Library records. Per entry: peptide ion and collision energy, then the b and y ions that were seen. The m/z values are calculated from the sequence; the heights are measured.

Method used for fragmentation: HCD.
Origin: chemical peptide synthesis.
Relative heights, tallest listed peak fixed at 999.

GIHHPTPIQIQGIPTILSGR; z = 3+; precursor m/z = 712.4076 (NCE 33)
171.113	25	b2
175.119	52	y1
232.140	13	y2
308.172	67	b3
319.172	37	y3
322.169	13	b6^2+
370.696	31	b7^2+
372.224	92	y7^2+
427.238	46	b8^2+
432.257	64	y4
445.231	129	b4
491.267	301	b9^2+
545.341	53	y5
547.809	58	b10^2+
611.838	36	b11^2+
640.349	121	b12^2+
643.331	105	b6
646.388	79	y6
743.441	999	y7
853.468	146	b8
856.525	35	y8
913.547	316	y9
981.526	232	b9
1041.605	162	y10
1094.611	94	b10
1154.689	85	y11
1222.669	15	b11
1279.691	69	b12
1392.775	23	b13

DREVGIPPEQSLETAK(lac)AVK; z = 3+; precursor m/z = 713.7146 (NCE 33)
147.113	124	y1
246.181	36	y2
272.135	10	b2
317.218	73	y3
384.206	52	b7^2+
500.246	29	b4
517.334	68	y4
557.268	165	b5
561.283	12	b10^2+
588.372	50	y5
604.799	23	b11^2+
670.352	999	b6
686.870	40	y12^2+
689.419	127	y6
735.396	455	y13^2+
767.405	19	b7
818.462	216	y7
931.546	85	y8
993.500	125	b9
1012.555	11	y18^2+
1018.578	162	y9
1121.559	32	b10
1146.636	60	y10
1208.591	38	b11
1275.679	35	y11
1372.732	49	y12
1469.785	10	y13

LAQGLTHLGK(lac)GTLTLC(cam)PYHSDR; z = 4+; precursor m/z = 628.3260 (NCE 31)
175.119	318	y1
185.128	598	b2
257.622	68	y4^2+
290.146	39	y2
313.187	127	b3
361.203	8	b7^2+
370.208	73	b4
377.178	178	y3
387.680	291	y6^2+
421.205	5	y10^3+
483.293	28	b5
514.237	171	y4
526.307	62	b15^3+
546.314	11	b10^2+
574.825	9	b11^2+
584.340	2	b6
597.302	82	y15^3+
631.303	26	y10^2+
677.300	42	y5
681.827	36	y11^2+
710.338	35	y12^2+
721.399	47	b7
732.414	17	b14^2+
733.372	69	y19^3+
774.353	999	y6
779.395	15	b21^3+
810.396	5	y13^2+
838.907	19	y14^2+
963.978	3	y16^2+
999.030	4	b18^2+
1099.555	13	y19^2+
1148.642	5	b11
1249.690	15	b12
1419.669	15	y12

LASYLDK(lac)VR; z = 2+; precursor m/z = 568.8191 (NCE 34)
175.119	252	y1
185.128	318	b2
272.160	108	b3
274.187	67	y2
351.711	37	y5^2+
433.243	14	y6^2+
435.224	15	b4
474.303	275	y3
589.330	489	y4
663.335	19	b6
702.414	619	y5
865.478	303	y6
952.510	999	y7
1023.547	317	y8

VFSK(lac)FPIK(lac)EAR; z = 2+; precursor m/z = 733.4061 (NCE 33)
175.119	56	y1
246.156	59	y2
247.144	135	b2
334.176	17	b3
344.703	2	y5^2+
375.199	41	y3
393.229	49	y6^2+
466.764	29	y7^2+
534.292	26	b4
575.315	59	y4
610.832	3	b9^2+
681.361	7	b5
688.399	35	y5
785.452	999	y6
932.520	521	y7
1132.636	115	y8
1219.668	395	y9
1220.656	211	b9
1366.737	20	y10

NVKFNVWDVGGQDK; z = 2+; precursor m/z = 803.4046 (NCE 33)
147.113	119	y1
262.140	124	y2
390.198	53	y3
447.220	257	y4
504.241	650	y5
603.310	619	y6
718.337	473	y7
904.416	999	y8
1003.484	412	y9
1003.500	412	b8
1216.611	28	b11

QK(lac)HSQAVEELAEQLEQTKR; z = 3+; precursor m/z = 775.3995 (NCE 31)
175.119	999	y1
303.214	77	y2
329.182	440	b2
376.688	269	b6^2+
387.727	51	y6^2+
404.262	274	y3
426.222	326	b7^2+
451.756	67	y7^2+
466.241	220	b3
490.743	183	b8^2+
516.278	428	y8^2+
532.320	429	y4
551.796	202	y9^2+
553.273	69	b4
555.265	902	b9^2+
611.807	160	b10^2+
661.363	934	y5
672.859	135	y11^2+
681.331	67	b5
711.847	48	b12^2+
737.381	31	y12^2+
752.369	124	b6
774.447	701	y6
786.915	18	y13^2+
832.418	17	b14^2+
851.437	130	b7
902.505	559	y7
929.979	198	y16^2+
980.480	180	b8
998.508	567	y17^2+
1031.548	696	y8
1098.566	68	y18^2+
1102.585	787	y9
1109.522	289	b9
1215.669	163	y10
1222.606	6	b10
1293.643	87	b11
1344.712	124	y11
1473.754	123	y12
1550.745	57	b13
1572.823	11	y13
1771.918	6	y15
1858.950	7	y16